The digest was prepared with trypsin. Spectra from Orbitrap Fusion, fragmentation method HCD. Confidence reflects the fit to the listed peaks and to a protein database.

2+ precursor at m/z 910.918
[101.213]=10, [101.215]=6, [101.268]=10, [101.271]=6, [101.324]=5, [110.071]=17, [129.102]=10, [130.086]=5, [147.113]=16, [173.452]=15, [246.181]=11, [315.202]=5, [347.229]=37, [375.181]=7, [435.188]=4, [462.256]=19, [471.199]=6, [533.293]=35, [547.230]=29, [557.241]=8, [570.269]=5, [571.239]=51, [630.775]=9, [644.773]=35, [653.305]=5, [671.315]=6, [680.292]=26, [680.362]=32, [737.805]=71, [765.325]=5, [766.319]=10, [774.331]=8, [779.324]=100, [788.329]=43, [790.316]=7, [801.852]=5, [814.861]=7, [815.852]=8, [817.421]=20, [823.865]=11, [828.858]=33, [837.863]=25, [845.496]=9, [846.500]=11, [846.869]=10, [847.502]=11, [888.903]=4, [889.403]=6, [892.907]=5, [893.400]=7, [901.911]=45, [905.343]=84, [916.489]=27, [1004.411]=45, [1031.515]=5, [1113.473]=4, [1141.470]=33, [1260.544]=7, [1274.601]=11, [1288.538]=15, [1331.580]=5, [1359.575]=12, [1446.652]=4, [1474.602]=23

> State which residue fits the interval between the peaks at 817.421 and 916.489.
Observed 99.068, residue mass 99.068, matched to valine (V).

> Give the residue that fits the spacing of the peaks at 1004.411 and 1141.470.
Delta = 137.059; match: histidine (H) (residue mass 137.059).

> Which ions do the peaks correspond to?
y1 +K 147.113; y2 +V 246.181; y3 +T 347.229; y4 +D 462.256; y5 +A 533.293; y6 +F 680.362; y7 +H 817.421; y8 +V 916.489; y9 +D 1031.515; y11 +NE 1274.601; y13 +GD 1446.652; b3 +MSR 375.181; b5 +GD 547.230; b7 +NE 790.316; b8 +D 905.343; b9 +V 1004.411; b10 +H 1141.470; b10^2 571.239; b11 +F 1288.538; b11^2 644.773; b12 +A 1359.575; b12^2 680.292; b13 +D 1474.602; b13^2 737.805; b14^2 +T 788.329; b15^2 +V 837.863; y1-H2O 129.102; y1-NH3 130.086; b14-H2O^2 779.324; b15-H2O^2 828.858; a10 1113.473; a11 1260.544; a12 1331.580; prec-H2O^2 901.911; int FADT 435.188; int HFAD 471.199; immonium H 110.071

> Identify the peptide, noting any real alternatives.
MSRGDNEDVHFADTVK
Match confidence: almost certain
Lower-ranked matches: nothing close

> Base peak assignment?
Assignment for m/z 779.324: b14-H2O^2, i.e. the first 14 residues (MSRGDNEDVHFADT), charge 2+ after loss of water.